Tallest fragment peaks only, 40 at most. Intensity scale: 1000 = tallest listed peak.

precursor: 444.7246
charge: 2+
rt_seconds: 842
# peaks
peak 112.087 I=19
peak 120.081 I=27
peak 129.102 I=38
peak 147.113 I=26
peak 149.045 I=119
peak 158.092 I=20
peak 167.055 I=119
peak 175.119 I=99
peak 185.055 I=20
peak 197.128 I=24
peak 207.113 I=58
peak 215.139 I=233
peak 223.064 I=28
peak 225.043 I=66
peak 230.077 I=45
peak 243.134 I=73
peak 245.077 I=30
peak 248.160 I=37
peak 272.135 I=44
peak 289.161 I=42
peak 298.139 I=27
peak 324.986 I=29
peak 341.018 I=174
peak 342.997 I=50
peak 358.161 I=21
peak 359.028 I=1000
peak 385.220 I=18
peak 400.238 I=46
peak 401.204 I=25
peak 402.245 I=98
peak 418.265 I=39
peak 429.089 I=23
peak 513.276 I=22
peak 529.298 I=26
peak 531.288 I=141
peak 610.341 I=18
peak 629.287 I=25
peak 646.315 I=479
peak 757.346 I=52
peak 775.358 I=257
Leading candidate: LEDELNR, 0.99
Mods: none | Molecular formula: C36H61N11O15 | Mass error: -0.2 ppm | Neutral mass: 887.435 Da
Peak assignments: 175.12 (y1), 289.16 (y2), 402.25 (y3), 531.29 (y4), 646.32 (y5), 775.36 (y6), 243.13 (b2), 358.16 (b3), 158.09 (y1-NH3), 272.14 (y2-NH3), 385.22 (y3-NH3), 513.28 (y4-H2O), 629.29 (y5-NH3), 757.35 (y6-H2O), 215.14 (a2), 245.08 (int. ED), 112.09 (R-NH3 immonium)

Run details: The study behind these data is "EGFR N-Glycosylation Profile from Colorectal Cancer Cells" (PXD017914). The sample analysed here came from Homo sapiens. The sample: material: EGFR immunoprecipitate from colorectal cancer cells (in-gel digest); extract: EGFR immunoprecipitation, ~170 kDa gel band. Peptides were generated by digestion with trypsin. Acquisition details: instrument Orbitrap Fusion, fragmentation HCD.